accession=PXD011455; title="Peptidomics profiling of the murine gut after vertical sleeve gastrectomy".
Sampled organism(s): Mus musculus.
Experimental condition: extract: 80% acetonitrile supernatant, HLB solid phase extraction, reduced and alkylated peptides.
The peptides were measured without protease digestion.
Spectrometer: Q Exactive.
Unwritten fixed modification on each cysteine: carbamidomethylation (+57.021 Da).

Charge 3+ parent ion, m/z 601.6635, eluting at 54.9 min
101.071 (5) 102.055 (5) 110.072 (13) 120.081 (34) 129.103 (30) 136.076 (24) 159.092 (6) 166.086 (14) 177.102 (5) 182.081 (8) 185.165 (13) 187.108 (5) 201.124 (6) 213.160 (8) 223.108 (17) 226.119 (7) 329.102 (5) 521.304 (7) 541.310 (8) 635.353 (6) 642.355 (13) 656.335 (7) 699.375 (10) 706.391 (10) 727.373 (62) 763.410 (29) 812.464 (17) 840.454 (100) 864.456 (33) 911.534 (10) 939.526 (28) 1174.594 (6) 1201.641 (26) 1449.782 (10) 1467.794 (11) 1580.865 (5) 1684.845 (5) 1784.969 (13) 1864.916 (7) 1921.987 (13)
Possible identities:
1) (+42.01)-SSSRPVALVTGANKGIGF	near certain
PTMs: acetylation on the N-terminus | Molecular formula: C79H131N23O25 | Monoisotopic mass: 1801.9686 Da | Intensity explained: 69% | Bonds covered: 11 of 17 | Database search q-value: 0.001 | From protein: Carbonyl reductase [NADPH] 1 (Cbr1, P48758) | Protein's organism: Mus musculus | Order not fixed by the main ion series: S1-V6, K14-G15
Fragment annotation:
| m/z | ion |
|---|---|
| 166.086 | y1 |
| 223.108 | y2 |
| 521.304 | y5 |
| 635.353 | y6 |
| 706.391 | y7 |
| 763.410 | y8 |
| 864.456 | y9 |
| 656.335 | b6 |
| 727.373 | b7 |
| 840.454 | b8 |
| 939.526 | b9 |
| 1467.794 | b15 |
| 1580.865 | b16 |
| 1449.782 | b15-H2O |
| 102.055 | a1 |
| 699.375 | a7 |
| 812.464 | a8 |
| 911.534 | a9 |
| 185.165 | int. LV-CO |
| 201.124 | int. VT |
| 213.160 | int. LV |
| 120.081 | F immonium |